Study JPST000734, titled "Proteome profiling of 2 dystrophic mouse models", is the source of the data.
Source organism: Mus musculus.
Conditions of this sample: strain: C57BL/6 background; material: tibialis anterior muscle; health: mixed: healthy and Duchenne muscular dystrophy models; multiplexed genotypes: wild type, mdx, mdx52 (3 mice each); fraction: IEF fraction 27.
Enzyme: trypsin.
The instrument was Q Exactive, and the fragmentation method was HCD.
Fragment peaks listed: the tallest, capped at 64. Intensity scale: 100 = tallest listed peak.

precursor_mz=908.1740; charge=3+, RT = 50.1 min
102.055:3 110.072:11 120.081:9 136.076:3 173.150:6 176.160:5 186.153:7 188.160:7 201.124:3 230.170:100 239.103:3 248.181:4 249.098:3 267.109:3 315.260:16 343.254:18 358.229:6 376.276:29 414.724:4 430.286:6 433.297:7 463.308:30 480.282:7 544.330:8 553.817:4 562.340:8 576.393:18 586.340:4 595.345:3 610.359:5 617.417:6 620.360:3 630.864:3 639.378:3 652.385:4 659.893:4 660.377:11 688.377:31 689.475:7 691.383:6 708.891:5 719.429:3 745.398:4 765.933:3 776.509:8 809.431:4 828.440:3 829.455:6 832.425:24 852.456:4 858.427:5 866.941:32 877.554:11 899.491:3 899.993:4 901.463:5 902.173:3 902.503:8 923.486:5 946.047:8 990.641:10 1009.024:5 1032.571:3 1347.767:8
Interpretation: [+229.1629]-ISTEGDK[+229.1629]AN[+0.9840]NQDLTSLLSK[+229.1629]
P(correct): 0.98
PTMs: a TMT 6/10/11-plex tag on the N-terminus, a TMT 6/10/11-plex tag on K7, deamidation on N9 and a TMT 6/10/11-plex tag on K19 | Monoisotopic mass: 2721.5005 Da | Precursor mass error: -0.1 ppm | Bond coverage: 16 of 18 | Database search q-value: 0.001 | Measured neutral mass: 2721.500 Da
Ion assignments:
cleaved tag 230.170
b12++ 866.941
b9++ 688.377
y2+ 463.308
y1+ 376.276
b6+ 832.425
y3+ 576.393
b1+ 343.254
a1+ 315.260
b4+ 660.377
y6+ 877.554
y7+ 990.641
y13++ 946.047
parent-NH3+++ 902.503
y5+ 776.509
y8-H2O++ 544.330
y10+ 1347.767
y4+ 689.475
b2+ 430.286
b12-NH3++ 858.427
b13++ 923.486
b7-H2O++ 586.340
b10++ 745.398
b11++ 809.431
imm(E) 102.055
b8++ 630.864
b7++ 595.345
int SL 201.124
parent-H2O+++ 902.173